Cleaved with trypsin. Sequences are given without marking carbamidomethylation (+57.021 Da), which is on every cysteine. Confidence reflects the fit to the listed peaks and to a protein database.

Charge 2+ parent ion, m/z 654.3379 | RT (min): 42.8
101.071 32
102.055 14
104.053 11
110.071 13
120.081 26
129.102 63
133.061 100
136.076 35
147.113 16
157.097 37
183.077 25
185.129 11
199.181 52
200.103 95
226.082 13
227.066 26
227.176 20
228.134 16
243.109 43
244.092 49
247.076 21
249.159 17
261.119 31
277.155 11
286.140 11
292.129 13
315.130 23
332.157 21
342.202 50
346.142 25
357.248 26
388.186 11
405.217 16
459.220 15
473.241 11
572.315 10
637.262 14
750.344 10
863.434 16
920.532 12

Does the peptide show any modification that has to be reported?
No, there is none to report.

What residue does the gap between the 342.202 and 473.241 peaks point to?
The residue mass of methionine (M) is 131.040, which matches the gap of 131.039.

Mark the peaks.
101.071 [imm. Q]; 104.053 [imm. M]; 133.061 [y1]; 136.076 [imm. Y]; 185.129 [internal IA]; 199.181 [a2]; 200.103 [internal AQ]; 227.176 [b2]; 228.134 [internal VQ]; 243.109 [y2-H2O]; 244.092 [y2-NH3]; 247.076 [internal DM]; 249.159 [internal YI-CO]; 261.119 [y2]; 277.155 [internal YI]; 292.129 [internal QY]; 315.130 [y3-NH3]; 332.157 [y3]; 342.202 [b3]; 346.142 [internal DMV]; 405.217 [internal QYI]; 459.220 [internal IDMV]; 473.241 [b4]; 572.315 [b5]; 863.434 [b7]

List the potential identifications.
LIDMVQYIAQN (very strong, 99%)

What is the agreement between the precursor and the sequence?
Referenced to the computed m/z of 654.3368, the error is +1.6 ppm.

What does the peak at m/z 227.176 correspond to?
The peak at m/z 227.176 belongs to b2, i.e. the first 2 residues (LI), charge 1+.

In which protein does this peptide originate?
Glyceraldehyde-3-phosphate dehydrogenase (AM496_01705, A0ABD4B6X4, Helicobacter pylori), residues 320 to 330; number of other genes with the same peptide: 1.